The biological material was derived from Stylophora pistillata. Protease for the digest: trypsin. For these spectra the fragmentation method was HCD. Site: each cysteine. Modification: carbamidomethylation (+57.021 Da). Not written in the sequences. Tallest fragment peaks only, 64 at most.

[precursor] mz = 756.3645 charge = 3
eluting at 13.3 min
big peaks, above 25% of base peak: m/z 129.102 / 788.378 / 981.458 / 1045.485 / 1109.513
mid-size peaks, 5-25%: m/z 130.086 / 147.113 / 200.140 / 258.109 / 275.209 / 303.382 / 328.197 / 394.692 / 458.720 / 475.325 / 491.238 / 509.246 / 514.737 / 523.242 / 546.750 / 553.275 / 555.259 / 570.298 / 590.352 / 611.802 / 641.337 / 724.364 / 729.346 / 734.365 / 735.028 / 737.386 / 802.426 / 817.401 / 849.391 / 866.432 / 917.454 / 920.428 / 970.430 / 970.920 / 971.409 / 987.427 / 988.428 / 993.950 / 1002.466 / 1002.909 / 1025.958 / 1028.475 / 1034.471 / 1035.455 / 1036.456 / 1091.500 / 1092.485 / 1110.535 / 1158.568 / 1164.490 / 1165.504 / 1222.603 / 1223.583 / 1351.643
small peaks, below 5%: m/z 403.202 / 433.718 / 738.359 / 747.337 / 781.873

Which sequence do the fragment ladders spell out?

Converting the precursor at m/z 756.3645 (3+) to neutral mass gives 2266.072 Da.

Reading from the C-terminal end, the y series starts at water plus a proton (19.018):
y1 147.113: +128.095 = K
y2 275.209: +128.096 = K
y4 475.325: +200.116 = possibly L/I + S, or T + V (order not shown)
y5 590.352: +115.027 = D
y6 737.386: +147.034 = M(+15.99)
y7 866.432: +129.046 = E
y8 981.458: +115.026 = D
y9 1109.513: +128.055 = Q
y10 1222.603: +113.090 = L/I
y11 1351.643: +129.040 = E
From the last y ion to the whole peptide (MH+): 915.44 = an open gap

Reading the b ions from the N-terminus, with a proton (1.007) as the start:
b2 200.140: +199.133 = possibly A + K (order not shown)
b3 328.197: +128.057 = Q
b5 570.298: +242.101 = possibly N + Q (order not shown)
b6 641.337: +71.039 = A
b7 788.378: +147.041 = M(+15.99)
b9 1045.485: +257.107 = possibly A + W, or E + Q (order not shown)
b10 1158.568: +113.083 = L/I

Given the precursor mass, the b ion at 788.378 and the y ion at 1351.643 break bonds that are 128.07 apart: Q

Partial sequence: [gap 199.133]Q[gap 242.101]AM(+15.99)QELQDEM(+15.99)D[gap 200.116]KK. Any L could be I.

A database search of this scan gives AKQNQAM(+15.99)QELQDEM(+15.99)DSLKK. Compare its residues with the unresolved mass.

199.133 Da is AK, whose residues add up to 199.132.
242.101 Da is NQ, whose residues add up to 242.102.
200.116 Da is SL, whose residues add up to 200.116.
Its calculated mass is 2266.057 Da, and the precursor gives 2266.072.

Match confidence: 0.90
Peak annotations: 129.102: y1-18, 981.458: y8, 1109.513: y9, 1045.485: b9, 788.378: b7, 735.028: parent-64^3+, 1222.603: y10, 200.140: b2, 1092.485: y9-17, 523.242: b9^2+, 917.454: y8-64, 1158.568: b10, 147.113: y1, 866.432: y7, 849.391: y14^2+, 475.325: y4, 328.197: b3, 641.337: b6, 611.802: y10^2+, 1025.958: y17-17^2+, 988.428: b17-17^2+, 275.209: y2, 491.238: y8^2+, 970.430: y16^2+, 130.086: y1-17, 1091.500: y9-18, 737.386: y6, 258.109: internal QE, 394.692: b7^2+, 546.750: y9-17^2+, 553.275: b5-17, 570.298: b5, 1351.643: y11, 1002.466: y17-64^2+, 1034.471: y17^2+, 590.352: y5, 458.720: b8^2+, 802.426: y7-64, 555.259: y9^2+, 433.718: y7^2+